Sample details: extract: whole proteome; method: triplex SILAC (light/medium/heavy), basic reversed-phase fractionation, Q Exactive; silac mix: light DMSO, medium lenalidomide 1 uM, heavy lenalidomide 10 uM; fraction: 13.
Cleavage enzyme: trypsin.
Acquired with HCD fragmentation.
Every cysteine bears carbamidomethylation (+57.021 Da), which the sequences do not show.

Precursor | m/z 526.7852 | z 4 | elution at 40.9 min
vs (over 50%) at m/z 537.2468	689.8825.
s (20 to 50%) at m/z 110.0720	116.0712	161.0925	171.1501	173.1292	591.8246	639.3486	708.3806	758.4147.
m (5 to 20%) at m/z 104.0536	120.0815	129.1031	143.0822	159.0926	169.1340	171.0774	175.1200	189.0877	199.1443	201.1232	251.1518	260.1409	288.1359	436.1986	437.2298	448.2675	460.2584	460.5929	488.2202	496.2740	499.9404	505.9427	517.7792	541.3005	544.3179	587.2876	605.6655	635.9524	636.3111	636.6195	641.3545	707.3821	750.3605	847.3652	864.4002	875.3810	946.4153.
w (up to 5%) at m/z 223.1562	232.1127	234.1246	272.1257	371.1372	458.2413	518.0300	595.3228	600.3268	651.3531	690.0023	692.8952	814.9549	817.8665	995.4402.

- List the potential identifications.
  STTWLHPVTGEAVVTGHRR (prob. 0.99)

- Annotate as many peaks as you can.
  Imm-H at 110.0720, Imm-W at 159.0926, a2 at 161.0925, b2-H2O at 171.0774, internal VV-CO at 171.1501, internal VT-CO at 173.1292, y1 at 175.1200, b2 at 189.0877, internal VV at 199.1443, internal VT at 201.1232, internal LH-CO at 223.1562, internal LH at 251.1518, internal TW-CO at 260.1409, b3-H2O at 272.1257, internal TW at 288.1359, internal WLH at 437.2298, y8 2+ at 448.2675, y13 3+ at 460.2584, y13 3+ iso1 at 460.5929, y14 3+ at 505.9427, y10 2+ at 541.3005, y11 2+ at 591.8246, y16 3+ at 605.6655, y17 3+ at 639.3486, y12 2+ at 641.3545, y13 2+ at 689.8825, y14 2+ at 758.4147, y15 2+ at 814.9549